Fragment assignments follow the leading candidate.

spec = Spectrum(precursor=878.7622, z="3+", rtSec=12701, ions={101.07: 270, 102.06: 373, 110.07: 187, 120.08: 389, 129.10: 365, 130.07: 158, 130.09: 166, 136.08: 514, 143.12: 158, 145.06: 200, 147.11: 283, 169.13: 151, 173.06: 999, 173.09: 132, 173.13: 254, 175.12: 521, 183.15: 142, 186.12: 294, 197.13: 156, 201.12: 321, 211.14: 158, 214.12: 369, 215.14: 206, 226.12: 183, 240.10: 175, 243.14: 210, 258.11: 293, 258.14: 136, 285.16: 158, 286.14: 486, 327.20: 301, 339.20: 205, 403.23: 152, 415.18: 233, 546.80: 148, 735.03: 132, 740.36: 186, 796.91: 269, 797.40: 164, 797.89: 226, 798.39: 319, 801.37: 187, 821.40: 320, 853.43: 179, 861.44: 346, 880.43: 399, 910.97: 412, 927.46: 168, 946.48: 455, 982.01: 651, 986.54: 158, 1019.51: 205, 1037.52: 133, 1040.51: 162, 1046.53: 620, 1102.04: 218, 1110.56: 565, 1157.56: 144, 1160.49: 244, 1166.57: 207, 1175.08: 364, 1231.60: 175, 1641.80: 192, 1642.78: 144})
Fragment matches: [(175.12, "y1 +R"), (403.23, "y3 +LD"), (880.43, "y7"), (740.36, "y12^2"), (796.91, "y13^2 +L"), (861.44, "y14^2 +E"), (910.97, "y15^2 +V"), (946.48, "y16^2 +A"), (982.01, "y17^2 +A"), (1046.53, "y18^2 +E"), (1110.56, "y19^2 +Q"), (1175.08, "y20^2 +E"), (173.06, "b1 +[Carbamyl]-E"), (286.14, "b2 +I"), (415.18, "b3 +E"), (1037.52, "y18-18^2"), (1102.04, "y19-17^2"), (1166.57, "y20-17^2"), (145.06, "a1"), (258.14, "a2"), (173.13, "internal LS-28"), (201.12, "internal LS"), (215.14, "internal IE-28"), (226.12, "internal PQ"), (240.10, "internal EQ-18"), (243.14, "internal IE"), (258.11, "internal EQ"), (101.07, "Imm-Q"), (102.06, "Imm-E"), (110.07, "Imm-H")]
Peptide call: [Carbamyl]-EIEQEAAVELSQLRDPQHDLDR (high)
PTMs: carbamylation on the N-terminus
Molecular formula: C109H176N34O42
Monoisotopic mass: 2633.2681 Da
Share of listed intensity explained: 58%
Protein's organism: Homo sapiens
Observed mass: 2633.265 Da

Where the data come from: Biological source: Homo sapiens. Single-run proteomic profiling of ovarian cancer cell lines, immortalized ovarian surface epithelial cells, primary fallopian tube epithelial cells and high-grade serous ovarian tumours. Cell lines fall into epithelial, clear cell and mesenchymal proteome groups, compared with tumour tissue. The sample: material: cell line; strain: IGROV1. Digested with trypsin. The technique used to fragment the peptides was HCD.